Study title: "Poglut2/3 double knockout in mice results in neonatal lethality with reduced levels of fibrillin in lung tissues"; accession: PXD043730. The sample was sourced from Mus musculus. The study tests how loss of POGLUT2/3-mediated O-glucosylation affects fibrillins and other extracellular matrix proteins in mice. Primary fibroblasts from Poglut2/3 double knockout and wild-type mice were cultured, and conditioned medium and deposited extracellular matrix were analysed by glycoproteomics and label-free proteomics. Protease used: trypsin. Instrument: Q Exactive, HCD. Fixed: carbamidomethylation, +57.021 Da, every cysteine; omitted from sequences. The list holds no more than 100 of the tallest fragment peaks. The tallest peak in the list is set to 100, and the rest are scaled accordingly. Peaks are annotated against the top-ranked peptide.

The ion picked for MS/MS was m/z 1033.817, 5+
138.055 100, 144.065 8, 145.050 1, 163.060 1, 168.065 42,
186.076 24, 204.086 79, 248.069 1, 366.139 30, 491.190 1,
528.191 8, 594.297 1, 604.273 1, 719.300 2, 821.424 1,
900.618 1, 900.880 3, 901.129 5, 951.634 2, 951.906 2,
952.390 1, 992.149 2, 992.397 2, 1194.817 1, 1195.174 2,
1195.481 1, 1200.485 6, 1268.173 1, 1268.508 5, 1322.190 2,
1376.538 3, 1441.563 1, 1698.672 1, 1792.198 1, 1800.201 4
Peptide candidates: no confident match
Neutral mass: 5164.049 Da